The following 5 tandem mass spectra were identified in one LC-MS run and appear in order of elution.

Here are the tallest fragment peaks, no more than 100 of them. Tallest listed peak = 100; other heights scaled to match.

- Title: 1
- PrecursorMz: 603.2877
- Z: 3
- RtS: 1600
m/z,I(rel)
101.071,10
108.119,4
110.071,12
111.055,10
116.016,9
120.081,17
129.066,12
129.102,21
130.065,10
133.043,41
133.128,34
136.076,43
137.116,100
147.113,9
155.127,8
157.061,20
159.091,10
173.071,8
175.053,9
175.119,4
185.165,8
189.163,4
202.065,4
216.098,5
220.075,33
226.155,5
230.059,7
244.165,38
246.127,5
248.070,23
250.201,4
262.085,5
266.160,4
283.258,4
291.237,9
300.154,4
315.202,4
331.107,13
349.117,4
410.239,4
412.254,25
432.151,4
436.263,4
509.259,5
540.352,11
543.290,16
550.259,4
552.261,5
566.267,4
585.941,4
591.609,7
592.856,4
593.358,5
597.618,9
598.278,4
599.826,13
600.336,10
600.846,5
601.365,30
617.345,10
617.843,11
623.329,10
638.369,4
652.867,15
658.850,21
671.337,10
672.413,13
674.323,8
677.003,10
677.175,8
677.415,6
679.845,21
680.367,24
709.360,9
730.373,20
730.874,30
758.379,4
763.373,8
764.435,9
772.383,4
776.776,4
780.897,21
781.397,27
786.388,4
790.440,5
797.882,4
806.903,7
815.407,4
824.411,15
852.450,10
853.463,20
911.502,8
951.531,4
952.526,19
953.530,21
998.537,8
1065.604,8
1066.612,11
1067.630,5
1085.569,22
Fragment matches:
ion	m/z
Imm-H	110.07
Imm-F	120.08
y1-H2O	129.10
a1	133.04
y1	147.11
a2	220.08
y2-H2O	226.16
b2-H2O	230.06
y2	244.17
b2	248.07
y3	315.20
b3-H2O	331.11
b3	349.12
y4	412.25
b4-H2O	432.15
y5	540.35
y10++	543.29
precursor-NH3+++	597.62
y11++	599.83
y12-NH3++	671.34
y6	677.42
y12++	679.85
y13++	730.37
y13++ M+1	730.87
y7	764.44
y14-NH3++	772.38
y14++	780.90
y14++ M+1	781.40
y15-H2O++	815.41
y15++	824.41
y8	911.50
y9	998.54
y10	1085.57
Peptide call: C(+57.02)STTC(+57.02)LSSFSHKPAPK (confidence 99%)
Backbone bonds with an ion: 15 of 15
Species: Homo sapiens
Residues whose order the peaks leave open: none

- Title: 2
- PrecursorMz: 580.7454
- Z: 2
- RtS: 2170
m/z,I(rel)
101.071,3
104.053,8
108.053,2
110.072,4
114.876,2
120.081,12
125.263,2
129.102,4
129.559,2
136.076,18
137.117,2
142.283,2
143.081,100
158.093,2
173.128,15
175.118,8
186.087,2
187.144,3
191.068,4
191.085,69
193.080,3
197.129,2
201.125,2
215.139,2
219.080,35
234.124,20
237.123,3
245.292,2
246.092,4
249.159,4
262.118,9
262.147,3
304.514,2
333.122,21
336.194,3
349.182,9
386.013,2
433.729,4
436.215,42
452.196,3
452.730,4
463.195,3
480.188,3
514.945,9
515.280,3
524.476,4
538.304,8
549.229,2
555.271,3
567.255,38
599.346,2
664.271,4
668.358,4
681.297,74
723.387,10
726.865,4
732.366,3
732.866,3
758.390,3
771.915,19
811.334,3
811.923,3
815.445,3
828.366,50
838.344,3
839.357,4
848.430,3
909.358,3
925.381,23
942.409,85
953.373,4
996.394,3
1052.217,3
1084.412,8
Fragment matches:
ion	m/z
Imm-M	104.05
Imm-F	120.08
y1-NH3	158.09
y1	175.12
a2	191.09
b2	219.08
internal-NF-CO	234.12
internal-MN	246.09
internal-NF	262.12
y2	262.15
b3	333.12
y3	349.18
y4	436.22
a4	452.20
y8-NH3++	463.20
b4	480.19
y5	567.26
y6-NH3	664.27
y6	681.30
y7-NH3	811.33
y7	828.37
y8-NH3	925.38
y8	942.41
Peptide call: SMNFNMSSSR (confidence 99%)
Backbone bonds with an ion: 8 of 9
Residues whose order the peaks leave open: S1-M2

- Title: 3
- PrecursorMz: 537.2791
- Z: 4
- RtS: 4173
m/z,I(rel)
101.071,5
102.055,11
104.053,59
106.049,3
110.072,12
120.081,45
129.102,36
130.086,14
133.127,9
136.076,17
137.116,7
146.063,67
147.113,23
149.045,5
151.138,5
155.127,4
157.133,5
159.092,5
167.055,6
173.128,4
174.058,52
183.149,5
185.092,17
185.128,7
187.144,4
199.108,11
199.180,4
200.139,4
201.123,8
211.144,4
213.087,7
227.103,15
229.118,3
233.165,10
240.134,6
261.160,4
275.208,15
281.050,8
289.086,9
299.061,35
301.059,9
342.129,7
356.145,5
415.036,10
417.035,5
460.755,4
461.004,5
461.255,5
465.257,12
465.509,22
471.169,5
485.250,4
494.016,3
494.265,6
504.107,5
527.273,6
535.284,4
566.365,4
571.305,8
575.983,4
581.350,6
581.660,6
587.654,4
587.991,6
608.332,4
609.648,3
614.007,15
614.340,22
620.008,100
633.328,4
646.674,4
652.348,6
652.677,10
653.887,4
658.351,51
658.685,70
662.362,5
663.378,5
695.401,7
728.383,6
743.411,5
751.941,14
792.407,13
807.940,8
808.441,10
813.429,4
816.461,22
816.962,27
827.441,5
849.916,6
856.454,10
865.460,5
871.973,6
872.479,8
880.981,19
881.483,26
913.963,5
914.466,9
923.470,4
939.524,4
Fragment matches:
ion	m/z
Imm-E	102.06
Imm-M	104.05
y1-H2O	129.10
y1-NH3	130.09
a1	146.06
y1	147.11
b1	174.06
y2	275.21
b2	289.09
internal-DPE	342.13
internal-PEE	356.15
y15++++	465.26
y15++++ M+1	465.51
internal-DPEE	471.17
y16++++	494.02
y16++++ M+1	494.27
y4	535.28
y14+++	587.65
y14+++ M+1	587.99
y15+++	620.01
y16+++	658.35
y16+++ M+1	658.69
y5	663.38
y11++	695.40
y12++	751.94
y13-NH3++	807.94
y13-NH3++ M+1	808.44
y13++	816.46
y13++ M+1	816.96
y14-H2O++	871.97
y14-NH3++	872.48
y14++	880.98
y14++ M+1	881.48
Peptide call: (+42.01)-MDPEEIARKELEKMEKK (confidence 99%)
Backbone bonds with an ion: 10 of 16
Species: Homo sapiens
Residues whose order the peaks leave open: A7-E12, M14-E15

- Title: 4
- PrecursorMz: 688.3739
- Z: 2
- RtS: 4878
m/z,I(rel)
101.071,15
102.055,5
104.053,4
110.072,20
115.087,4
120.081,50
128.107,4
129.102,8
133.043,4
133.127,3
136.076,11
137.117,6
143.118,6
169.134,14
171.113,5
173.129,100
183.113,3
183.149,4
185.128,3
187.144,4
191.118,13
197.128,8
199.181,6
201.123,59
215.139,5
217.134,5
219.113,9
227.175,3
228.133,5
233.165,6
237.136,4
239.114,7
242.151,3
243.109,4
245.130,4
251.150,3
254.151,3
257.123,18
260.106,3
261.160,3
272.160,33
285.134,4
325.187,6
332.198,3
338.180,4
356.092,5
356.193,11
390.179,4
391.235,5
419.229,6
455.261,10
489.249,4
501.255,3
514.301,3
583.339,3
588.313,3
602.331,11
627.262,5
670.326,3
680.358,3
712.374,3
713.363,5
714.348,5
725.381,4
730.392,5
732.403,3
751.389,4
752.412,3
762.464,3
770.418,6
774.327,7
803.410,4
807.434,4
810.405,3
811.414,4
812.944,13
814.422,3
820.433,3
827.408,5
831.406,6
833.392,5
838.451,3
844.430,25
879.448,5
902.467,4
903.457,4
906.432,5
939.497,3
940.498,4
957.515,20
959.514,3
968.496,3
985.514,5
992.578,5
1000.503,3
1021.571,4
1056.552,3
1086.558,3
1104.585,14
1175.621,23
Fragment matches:
ion	m/z
Imm-Q	101.07
y1-H2O	102.06
Imm-H	110.07
Imm-F	120.08
internal-VA-CO	143.12
internal-VA	171.11
a2	173.13
b2-H2O	183.11
internal-AF-CO	191.12
b2	201.12
internal-AF	219.11
internal-LN	228.13
internal-FL-CO	233.17
internal-VH	237.14
y2-H2O	239.11
internal-NQ	243.11
b3-H2O	254.15
y2	257.12
internal-FL	261.16
b3	272.16
internal-AFL	332.20
y3-H2O	338.18
y3	356.19
internal-NQF	390.18
a4	391.24
b4	419.23
y4	455.26
internal-NQFV	489.25
b5-H2O	514.30
y10++	588.31
y5	602.33
y6-H2O	712.37
y6-NH3	713.36
y6	730.39
y7-NH3	827.41
y7	844.43
y8-H2O	939.50
y8	957.52
y9	1104.59
y10	1175.62
Peptide call: TVAFLNQFVVHT (confidence 99%)
Backbone bonds with an ion: 9 of 11
Species: Homo sapiens
Residues whose order the peaks leave open: T1-V2, H11-T12

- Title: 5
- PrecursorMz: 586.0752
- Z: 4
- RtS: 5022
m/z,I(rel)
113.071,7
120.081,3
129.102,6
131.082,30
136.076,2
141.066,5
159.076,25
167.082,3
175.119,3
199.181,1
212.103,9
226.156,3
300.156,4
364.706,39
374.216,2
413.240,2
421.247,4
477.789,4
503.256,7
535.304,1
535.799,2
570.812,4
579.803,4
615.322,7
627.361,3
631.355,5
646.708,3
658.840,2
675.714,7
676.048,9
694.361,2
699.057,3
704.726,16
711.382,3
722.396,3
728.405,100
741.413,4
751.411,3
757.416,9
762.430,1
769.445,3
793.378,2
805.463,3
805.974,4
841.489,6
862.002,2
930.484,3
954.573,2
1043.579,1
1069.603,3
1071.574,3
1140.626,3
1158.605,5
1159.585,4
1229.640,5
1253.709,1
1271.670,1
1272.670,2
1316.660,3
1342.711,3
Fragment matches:
ion	m/z
a2	131.08
b2-H2O	141.07
b2	159.08
y1	175.12
b3-H2O	212.10
internal-PK	226.16
internal-LAD	300.16
y6++	364.71
y3	374.22
internal-DILA	413.24
y7++	421.25
y8++	477.79
y4	503.26
y9++	535.30
y10++	570.81
y11++	627.36
y5	631.36
y17+++	646.71
y18+++	675.71
y18+++ M+1	676.05
b14++	694.36
y19+++	704.73
y6-NH3	711.38
y6	728.41
y13++	741.41
y21+++	757.42
y14++	805.46
y7	841.49
y15++	862.00
y8	954.57
y9	1069.60
y10	1140.63
y11	1253.71
b13	1272.67
Peptide call: ASASSTNLKDILADLIPKEQAR (confidence 99%)
Backbone bonds with an ion: 18 of 21
Species: Homo sapiens
Residues whose order the peaks leave open: T6-N7, D10-I11, Q20-A21

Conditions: The sample is from Homo sapiens. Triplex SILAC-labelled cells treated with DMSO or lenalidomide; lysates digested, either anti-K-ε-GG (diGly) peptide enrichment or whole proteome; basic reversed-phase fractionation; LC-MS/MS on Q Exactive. Sample conditions: extract: whole proteome; method: triplex SILAC (light/medium/heavy), basic reversed-phase fractionation, Q Exactive; silac mix: light DMSO, medium lenalidomide 1 uM, heavy lenalidomide 10 uM; fraction: 02. Precursors were fragmented using HCD.